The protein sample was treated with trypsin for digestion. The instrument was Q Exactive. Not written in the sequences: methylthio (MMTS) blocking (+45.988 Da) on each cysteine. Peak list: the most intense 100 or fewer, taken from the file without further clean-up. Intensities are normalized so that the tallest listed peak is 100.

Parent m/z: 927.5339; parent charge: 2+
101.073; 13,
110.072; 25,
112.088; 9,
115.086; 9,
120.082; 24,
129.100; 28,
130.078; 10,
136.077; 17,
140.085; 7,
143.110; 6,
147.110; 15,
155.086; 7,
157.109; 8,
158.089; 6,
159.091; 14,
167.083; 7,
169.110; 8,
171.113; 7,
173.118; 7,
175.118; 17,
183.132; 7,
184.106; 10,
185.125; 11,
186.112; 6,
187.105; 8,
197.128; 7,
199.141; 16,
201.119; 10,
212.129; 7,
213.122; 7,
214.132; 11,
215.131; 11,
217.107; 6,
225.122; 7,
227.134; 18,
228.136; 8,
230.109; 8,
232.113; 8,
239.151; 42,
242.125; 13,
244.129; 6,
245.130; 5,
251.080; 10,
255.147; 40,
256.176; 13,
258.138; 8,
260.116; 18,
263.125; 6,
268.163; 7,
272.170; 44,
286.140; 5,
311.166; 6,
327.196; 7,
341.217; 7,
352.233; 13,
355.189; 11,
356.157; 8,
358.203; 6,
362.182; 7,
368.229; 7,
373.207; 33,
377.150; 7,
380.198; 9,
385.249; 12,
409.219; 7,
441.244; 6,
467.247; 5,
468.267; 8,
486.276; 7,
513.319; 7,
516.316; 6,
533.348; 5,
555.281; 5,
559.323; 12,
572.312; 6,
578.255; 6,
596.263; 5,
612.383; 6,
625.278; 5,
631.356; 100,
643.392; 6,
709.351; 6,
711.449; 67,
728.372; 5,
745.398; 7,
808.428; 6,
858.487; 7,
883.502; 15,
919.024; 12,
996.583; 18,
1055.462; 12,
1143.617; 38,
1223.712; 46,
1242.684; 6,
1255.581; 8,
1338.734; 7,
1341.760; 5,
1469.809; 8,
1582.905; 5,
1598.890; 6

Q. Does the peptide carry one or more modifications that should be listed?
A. Nope.

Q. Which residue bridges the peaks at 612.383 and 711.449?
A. Difference 99.066, in line with valine (V) (residue mass 99.068).

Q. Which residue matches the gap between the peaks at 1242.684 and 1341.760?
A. The peaks are 99.076 apart, matching valine (V) with residue mass 99.068.

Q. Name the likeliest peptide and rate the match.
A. VRLFDNILGDVVQIPR (0.99)

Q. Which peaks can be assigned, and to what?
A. imm. R-17 = 112.088, imm. F = 120.082, y1-18 = 157.109, y1-17 = 158.089, int. LG = 171.113, y1 = 175.118, int. NI = 228.136, b2-17 = 239.151, y2-17 = 255.147, b2 = 256.176, y2 = 272.170, int. LGD = 286.140, int. NIL = 341.217, b3-17 = 352.233, y3-17 = 368.229, y4 = 513.319, b10^2+ = 572.312, y5 = 612.383, b5 = 631.356, y6 = 711.449, b6-17 = 728.372, b6 = 745.398, b7 = 858.487, y8 = 883.502, precursor-17^2+ = 919.024, y9 = 996.583, b10 = 1143.617, y11 = 1223.712, b11 = 1242.684, y12 = 1338.734, b12 = 1341.760, b13 = 1469.809, b14 = 1582.905, y14 = 1598.890

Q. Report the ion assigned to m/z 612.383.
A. The peak at m/z 612.383 is y5: the last 5 residues (VQIPR), charge 1+.